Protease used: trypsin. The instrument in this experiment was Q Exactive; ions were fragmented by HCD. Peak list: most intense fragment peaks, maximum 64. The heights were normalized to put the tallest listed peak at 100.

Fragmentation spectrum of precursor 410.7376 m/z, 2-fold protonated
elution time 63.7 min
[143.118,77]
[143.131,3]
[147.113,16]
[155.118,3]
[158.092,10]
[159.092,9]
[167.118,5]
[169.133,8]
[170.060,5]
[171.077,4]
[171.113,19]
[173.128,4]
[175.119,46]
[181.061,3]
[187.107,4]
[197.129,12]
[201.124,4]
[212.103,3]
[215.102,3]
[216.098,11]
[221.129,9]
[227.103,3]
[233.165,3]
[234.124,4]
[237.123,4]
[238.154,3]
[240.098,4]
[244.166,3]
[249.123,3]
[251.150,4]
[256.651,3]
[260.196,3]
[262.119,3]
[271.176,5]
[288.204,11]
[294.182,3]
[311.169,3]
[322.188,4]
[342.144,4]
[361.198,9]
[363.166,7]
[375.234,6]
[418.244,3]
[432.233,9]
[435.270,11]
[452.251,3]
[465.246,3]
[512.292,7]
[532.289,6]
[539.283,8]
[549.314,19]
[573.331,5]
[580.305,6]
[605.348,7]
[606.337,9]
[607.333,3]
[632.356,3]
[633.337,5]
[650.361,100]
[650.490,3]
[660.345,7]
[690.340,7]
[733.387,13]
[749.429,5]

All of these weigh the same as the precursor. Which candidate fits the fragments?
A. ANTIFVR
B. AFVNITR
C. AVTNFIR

Result: C, AVTNFIR. The b and y ion matches total 2 for A, 2 for B and 7 for C.

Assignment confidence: 0.99
Ion assignments:
mz,ion
143.12,a(2)
158.09,y(1)-NH3
171.11,b(2)
173.13,internal-VT-CO
175.12,y(1)
201.12,internal-VT
216.10,internal-TN
234.12,internal-NF-CO
244.17,a(3)
262.12,internal-NF
271.18,y(2)-NH3
288.20,y(2)
363.17,internal-TNF
418.24,y(3)-NH3
435.27,y(3)
532.29,y(4)-NH3
549.31,y(4)
632.36,y(5)-H2O
633.34,y(5)-NH3
650.36,y(5)
749.43,y(6)